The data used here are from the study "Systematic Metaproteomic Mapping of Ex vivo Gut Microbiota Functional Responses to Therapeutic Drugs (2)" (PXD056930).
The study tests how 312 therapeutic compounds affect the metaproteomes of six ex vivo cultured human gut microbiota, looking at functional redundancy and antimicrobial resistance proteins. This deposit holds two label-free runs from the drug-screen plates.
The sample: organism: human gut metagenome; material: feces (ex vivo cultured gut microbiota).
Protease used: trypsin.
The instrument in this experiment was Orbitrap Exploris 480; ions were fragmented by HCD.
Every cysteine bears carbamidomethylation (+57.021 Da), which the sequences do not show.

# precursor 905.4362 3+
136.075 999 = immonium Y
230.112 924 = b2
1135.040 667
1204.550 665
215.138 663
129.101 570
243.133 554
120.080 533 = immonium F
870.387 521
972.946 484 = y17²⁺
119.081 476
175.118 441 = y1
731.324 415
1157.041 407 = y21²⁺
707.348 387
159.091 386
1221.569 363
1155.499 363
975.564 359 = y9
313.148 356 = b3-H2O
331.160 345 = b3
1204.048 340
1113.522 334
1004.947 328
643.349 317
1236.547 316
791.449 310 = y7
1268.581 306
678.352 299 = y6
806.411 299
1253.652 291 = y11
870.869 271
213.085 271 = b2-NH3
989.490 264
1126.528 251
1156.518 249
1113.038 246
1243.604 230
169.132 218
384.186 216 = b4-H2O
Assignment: TQTAPVATPQELADYDAIIFGTPTR plus a calcium ion in place of two protons (+37.947 Da), site not determined (40%)